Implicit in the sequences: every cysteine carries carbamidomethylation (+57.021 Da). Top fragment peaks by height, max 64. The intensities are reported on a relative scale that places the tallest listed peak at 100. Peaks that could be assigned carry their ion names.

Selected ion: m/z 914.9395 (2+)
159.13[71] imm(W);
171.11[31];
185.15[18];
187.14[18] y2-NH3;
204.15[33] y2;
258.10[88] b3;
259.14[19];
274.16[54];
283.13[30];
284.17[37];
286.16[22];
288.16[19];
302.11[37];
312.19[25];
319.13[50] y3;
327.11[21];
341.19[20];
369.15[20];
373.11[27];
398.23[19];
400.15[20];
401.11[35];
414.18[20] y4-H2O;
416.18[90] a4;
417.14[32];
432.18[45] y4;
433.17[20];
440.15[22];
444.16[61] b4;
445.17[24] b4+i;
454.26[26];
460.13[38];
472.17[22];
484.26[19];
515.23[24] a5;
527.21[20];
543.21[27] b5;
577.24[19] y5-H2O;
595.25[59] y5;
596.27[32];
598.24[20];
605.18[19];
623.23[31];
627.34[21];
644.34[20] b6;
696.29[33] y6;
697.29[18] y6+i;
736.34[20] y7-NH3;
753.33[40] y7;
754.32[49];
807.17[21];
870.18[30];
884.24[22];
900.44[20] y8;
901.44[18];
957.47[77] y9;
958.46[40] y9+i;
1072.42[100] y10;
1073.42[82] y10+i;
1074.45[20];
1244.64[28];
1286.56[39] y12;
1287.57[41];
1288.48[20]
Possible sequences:
1. AADWVTIN(deam)GFGTYLDGK (90%)
Mods: deamidation on N8
Molecular formula: C84H121N19O27
Monoisotopic mass: 1827.8679 Da
Matched intensity: 52%
Backbone bonds with an ion: 13 of 16
Species: Trichodesmium erythraeum
Neutral mass: 1827.864 Da

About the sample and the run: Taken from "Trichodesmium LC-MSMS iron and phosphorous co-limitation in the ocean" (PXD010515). Sample species: Trichodesmium erythraeum IMS101. The sample: strain: IMS101. The digest was prepared with trypsin. The instrument in this experiment was Orbitrap Fusion. MS2 resolution: low (0.5 m/z tolerance).